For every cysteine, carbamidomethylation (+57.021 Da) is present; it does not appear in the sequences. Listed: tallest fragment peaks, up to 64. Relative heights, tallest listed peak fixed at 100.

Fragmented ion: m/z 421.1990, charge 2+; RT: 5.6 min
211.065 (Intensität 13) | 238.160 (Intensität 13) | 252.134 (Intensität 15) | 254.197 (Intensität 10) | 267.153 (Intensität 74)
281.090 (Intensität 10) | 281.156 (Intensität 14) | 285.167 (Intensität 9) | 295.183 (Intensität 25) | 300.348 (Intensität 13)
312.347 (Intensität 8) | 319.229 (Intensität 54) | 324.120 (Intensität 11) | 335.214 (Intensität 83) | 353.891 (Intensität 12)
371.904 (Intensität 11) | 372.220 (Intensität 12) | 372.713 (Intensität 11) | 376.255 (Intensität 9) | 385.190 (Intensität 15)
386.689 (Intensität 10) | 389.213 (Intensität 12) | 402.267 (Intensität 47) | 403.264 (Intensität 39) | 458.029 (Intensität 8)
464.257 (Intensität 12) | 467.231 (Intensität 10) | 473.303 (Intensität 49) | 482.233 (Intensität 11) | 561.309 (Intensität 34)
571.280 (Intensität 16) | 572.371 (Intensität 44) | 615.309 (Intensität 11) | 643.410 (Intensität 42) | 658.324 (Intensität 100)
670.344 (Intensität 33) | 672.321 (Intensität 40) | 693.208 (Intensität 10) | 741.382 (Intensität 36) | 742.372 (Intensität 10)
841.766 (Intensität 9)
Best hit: LS[Phospho]PEPGR[Label:13C(6)]
ID confidence: very high
Modifications: phosphorylation on S2 and a heavy SILAC label on R7
Molecular formula: C26[13C]6H55N10O14P
Theoretical neutral mass: 840.3838 Da
Precursor error: -0.4 ppm
Intensity explained: 16%
Bond coverage: 4 of 6
Source protein: Box C/D snoRNA protein 1 (ZNHIT6, Q9NWK9)
Position in protein: 24-30
Neutral mass: 840.383 Da
Order not shown by the fragments: L1-S2, G6-R7
Annotated peaks:
211.065 (Intensität 13) <?> | 238.160 (Intensität 13) <y2> | 252.134 (Intensität 15) <?> | 254.197 (Intensität 10) <?> | 267.153 (Intensität 74) <?>
281.090 (Intensität 10) <b2> | 281.156 (Intensität 14) <y5^2+> | 285.167 (Intensität 9) <?> | 295.183 (Intensität 25) <?> | 300.348 (Intensität 13) <?>
312.347 (Intensität 8) <?> | 319.229 (Intensität 54) <?> | 324.120 (Intensität 11) <?> | 335.214 (Intensität 83) <y3> | 353.891 (Intensität 12) <?>
371.904 (Intensität 11) <?> | 372.220 (Intensität 12) <?> | 372.713 (Intensität 11) <?> | 376.255 (Intensität 9) <?> | 385.190 (Intensität 15) <?>
386.689 (Intensität 10) <?> | 389.213 (Intensität 12) <?> | 402.267 (Intensität 47) <?> | 403.264 (Intensität 39) <?> | 458.029 (Intensität 8) <?>
464.257 (Intensität 12) <y4> | 467.231 (Intensität 10) <?> | 473.303 (Intensität 49) <?> | 482.233 (Intensität 11) <?> | 561.309 (Intensität 34) <y5>
571.280 (Intensität 16) <?> | 572.371 (Intensität 44) <?> | 615.309 (Intensität 11) <?> | 643.410 (Intensität 42) <?> | 658.324 (Intensität 100) <?>
670.344 (Intensität 33) <?> | 672.321 (Intensität 40) <?> | 693.208 (Intensität 10) <?> | 741.382 (Intensität 36) <?> | 742.372 (Intensität 10) <?>
841.766 (Intensität 9) <?>

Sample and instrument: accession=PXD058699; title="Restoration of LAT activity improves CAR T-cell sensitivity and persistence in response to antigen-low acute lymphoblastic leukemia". Taxonomy: Homo sapiens. The digesting enzyme was trypsin. Mass spectrometer Q Exactive HF-X, fragmentation HCD.